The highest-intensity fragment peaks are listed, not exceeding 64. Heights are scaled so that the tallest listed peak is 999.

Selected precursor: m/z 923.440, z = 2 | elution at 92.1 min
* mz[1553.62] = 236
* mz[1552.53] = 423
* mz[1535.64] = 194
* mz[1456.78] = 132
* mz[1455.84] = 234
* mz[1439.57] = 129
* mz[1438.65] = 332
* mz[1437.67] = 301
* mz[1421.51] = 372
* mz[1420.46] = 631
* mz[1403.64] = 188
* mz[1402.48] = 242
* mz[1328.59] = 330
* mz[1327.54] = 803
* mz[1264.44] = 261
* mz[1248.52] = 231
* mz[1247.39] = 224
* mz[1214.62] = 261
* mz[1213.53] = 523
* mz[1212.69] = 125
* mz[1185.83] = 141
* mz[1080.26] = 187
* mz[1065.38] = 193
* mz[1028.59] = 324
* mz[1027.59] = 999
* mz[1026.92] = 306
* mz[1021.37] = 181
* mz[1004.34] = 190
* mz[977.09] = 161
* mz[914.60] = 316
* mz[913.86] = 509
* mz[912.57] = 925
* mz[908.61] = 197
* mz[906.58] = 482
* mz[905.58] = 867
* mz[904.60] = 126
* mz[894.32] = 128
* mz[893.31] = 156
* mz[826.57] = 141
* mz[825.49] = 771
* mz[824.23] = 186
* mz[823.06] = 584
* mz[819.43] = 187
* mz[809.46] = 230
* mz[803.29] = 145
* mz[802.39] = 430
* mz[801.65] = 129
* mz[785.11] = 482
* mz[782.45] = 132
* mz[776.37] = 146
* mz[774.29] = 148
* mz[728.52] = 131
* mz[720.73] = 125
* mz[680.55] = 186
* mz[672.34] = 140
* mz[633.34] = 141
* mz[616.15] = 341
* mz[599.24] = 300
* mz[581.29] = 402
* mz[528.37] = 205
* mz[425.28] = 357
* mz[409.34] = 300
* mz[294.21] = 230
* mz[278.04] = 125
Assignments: 278.04 = b2, 528.37 = y4, 599.24 = y5, 616.15 = b5-NH3, 633.34 = b5, 728.52 = y6 or y12++, 785.11 = y13++, 802.39 = b6-NH3, 803.29 = b6-NH3 M+1, 819.43 = b6, 825.49 = y7, 826.57 = y7 M+1, 912.57 = y8, 914.60 = p-H2O++, 1004.34 = b8-NH3, 1021.37 = b8, 1027.59 = y9, 1028.59 = y9 M+1, 1213.53 = y10, 1214.62 = y10 M+1, 1247.39 = b10, 1327.54 = y11, 1328.59 = y11 M+1, 1455.84 = y12, 1456.78 = y12 M+1
Sequences that fit:
1) YNIQNWDSPEALDFK[+6.0201], probability 0.99
Mods: a heavy SILAC label on K15 | Share of listed intensity explained: 46% | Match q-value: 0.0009 | Species: Saccharomyces cerevisiae | Observed mass: 1844.865 Da | Order taken from the database: Y1-N2, P9-E10, L12-K15

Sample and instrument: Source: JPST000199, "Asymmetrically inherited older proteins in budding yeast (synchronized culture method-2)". Sampled organism(s): Saccharomyces cerevisiae. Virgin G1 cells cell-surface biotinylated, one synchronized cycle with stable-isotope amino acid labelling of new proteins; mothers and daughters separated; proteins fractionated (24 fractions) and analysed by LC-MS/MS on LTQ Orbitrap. The sample: run type: fraction series; material: mother cells; time: one synchronized cell cycle from virgin G1 cells; fraction: 3. Digestion enzyme: trypsin. Note that the instrument was LTQ Orbitrap. MS2 resolution: low (0.5 m/z tolerance).